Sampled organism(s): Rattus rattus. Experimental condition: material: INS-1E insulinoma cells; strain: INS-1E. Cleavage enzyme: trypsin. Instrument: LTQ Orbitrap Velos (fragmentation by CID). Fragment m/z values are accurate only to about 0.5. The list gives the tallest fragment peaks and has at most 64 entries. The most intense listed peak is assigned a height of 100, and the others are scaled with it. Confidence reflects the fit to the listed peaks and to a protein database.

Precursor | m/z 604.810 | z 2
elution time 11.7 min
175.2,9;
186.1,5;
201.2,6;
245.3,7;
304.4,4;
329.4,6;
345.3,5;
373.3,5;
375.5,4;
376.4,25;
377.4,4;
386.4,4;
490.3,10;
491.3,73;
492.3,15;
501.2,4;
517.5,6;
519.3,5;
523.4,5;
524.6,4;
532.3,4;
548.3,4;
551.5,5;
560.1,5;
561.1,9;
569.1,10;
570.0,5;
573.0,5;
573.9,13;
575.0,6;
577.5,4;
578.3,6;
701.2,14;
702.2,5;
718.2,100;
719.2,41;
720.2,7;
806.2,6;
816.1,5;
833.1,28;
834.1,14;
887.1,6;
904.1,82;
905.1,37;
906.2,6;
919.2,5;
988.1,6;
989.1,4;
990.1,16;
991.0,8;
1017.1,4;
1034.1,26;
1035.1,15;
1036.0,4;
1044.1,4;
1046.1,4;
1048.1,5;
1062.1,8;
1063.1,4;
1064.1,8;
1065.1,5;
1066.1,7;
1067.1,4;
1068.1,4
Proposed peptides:
1. [iTRAQ8plex]-ADNNSLDR (fairly confident, 95%)
Mods: an iTRAQ 8-plex tag on the N-terminus; Calculated mass: 1207.6100 Da; Bond coverage: 4 of 7; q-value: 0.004; Source protein: Transmembrane protein 168 (Tmem168, Q5PQM0); Observed mass: 1207.605 Da
Fragment ions:
175.2,9 "y1";
186.1,5 "n/a";
201.2,6 "n/a";
245.3,7 "n/a";
304.4,4 "n/a";
329.4,6 "n/a";
345.3,5 "n/a";
373.3,5 "n/a";
375.5,4 "n/a";
376.4,25 "b1";
377.4,4 "b1+i";
386.4,4 "n/a";
490.3,10 "y4";
491.3,73 "b2";
492.3,15 "b2+i";
501.2,4 "n/a";
517.5,6 "n/a";
519.3,5 "n/a";
523.4,5 "n/a";
524.6,4 "n/a";
532.3,4 "n/a";
548.3,4 "n/a";
551.5,5 "n/a";
560.1,5 "n/a";
561.1,9 "n/a";
569.1,10 "n/a";
570.0,5 "n/a";
573.0,5 "n/a";
573.9,13 "n/a";
575.0,6 "n/a";
577.5,4 "n/a";
578.3,6 "n/a";
701.2,14 "b4-H2O or y6-NH3";
702.2,5 "n/a";
718.2,100 "y6";
719.2,41 "y6+i";
720.2,7 "n/a";
806.2,6 "n/a";
816.1,5 "n/a";
833.1,28 "y7";
834.1,14 "y7+i";
887.1,6 "n/a";
904.1,82 "n/a";
905.1,37 "n/a";
906.2,6 "n/a";
919.2,5 "n/a";
988.1,6 "n/a";
989.1,4 "n/a";
990.1,16 "n/a";
991.0,8 "n/a";
1017.1,4 "n/a";
1034.1,26 "n/a";
1035.1,15 "n/a";
1036.0,4 "n/a";
1044.1,4 "n/a";
1046.1,4 "n/a";
1048.1,5 "n/a";
1062.1,8 "n/a";
1063.1,4 "n/a";
1064.1,8 "n/a";
1065.1,5 "n/a";
1066.1,7 "n/a";
1067.1,4 "n/a";
1068.1,4 "n/a"